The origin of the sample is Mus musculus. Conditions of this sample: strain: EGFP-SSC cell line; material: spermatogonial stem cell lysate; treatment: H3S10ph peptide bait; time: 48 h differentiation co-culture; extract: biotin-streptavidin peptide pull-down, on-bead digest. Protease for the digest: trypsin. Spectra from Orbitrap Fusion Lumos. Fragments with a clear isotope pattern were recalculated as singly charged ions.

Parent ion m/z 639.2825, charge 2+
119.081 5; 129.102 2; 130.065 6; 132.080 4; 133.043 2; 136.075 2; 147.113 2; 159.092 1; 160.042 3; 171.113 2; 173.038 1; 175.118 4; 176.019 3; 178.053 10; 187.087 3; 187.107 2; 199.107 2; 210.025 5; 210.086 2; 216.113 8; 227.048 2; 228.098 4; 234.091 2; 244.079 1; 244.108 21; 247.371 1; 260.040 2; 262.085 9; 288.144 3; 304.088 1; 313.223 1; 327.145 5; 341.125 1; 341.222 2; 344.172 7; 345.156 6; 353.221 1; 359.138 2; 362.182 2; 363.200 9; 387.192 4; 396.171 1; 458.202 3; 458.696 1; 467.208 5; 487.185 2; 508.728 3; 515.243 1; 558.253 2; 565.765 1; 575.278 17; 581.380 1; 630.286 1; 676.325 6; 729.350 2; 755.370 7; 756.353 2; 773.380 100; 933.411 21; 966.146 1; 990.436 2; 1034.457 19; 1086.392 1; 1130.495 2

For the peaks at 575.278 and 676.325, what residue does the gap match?
With a residue mass of 101.048, threonine (T) matches the gap of 101.047.

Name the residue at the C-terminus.
Arginine, i.e. R.

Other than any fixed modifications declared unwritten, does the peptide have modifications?
Yes, modified as follows: carbamidomethylation on C4.

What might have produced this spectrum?
GWTC[Carbamidomethyl]PTPDSTR
ID confidence: 99%

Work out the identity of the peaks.
133.043 (immonium C(cam)), 159.092 (immonium W), 171.113 (PT-28 internal), 175.118 (y1), 199.107 (PT internal), 216.113 (a2), 234.091 (TC[Carbamidomethyl]-28 internal), 244.108 (b2), 262.085 (TC[Carbamidomethyl] internal), 288.144 (y5^2+), 327.145 (b3-18), 341.125 (TC[Carbamidomethyl]P-18 internal), 345.156 (b3), 359.138 (TC[Carbamidomethyl]P internal), 363.200 (y3), 387.192 (y7^2+), 458.202 (y8-18^2+), 458.696 (y8-17^2+), 467.208 (y8^2+), 508.728 (y9-18^2+), 558.253 (y5-17), 575.278 (y5), 676.325 (y6), 755.370 (y7-18), 756.353 (y7-17), 773.380 (y7), 933.411 (y8), 1034.457 (y9)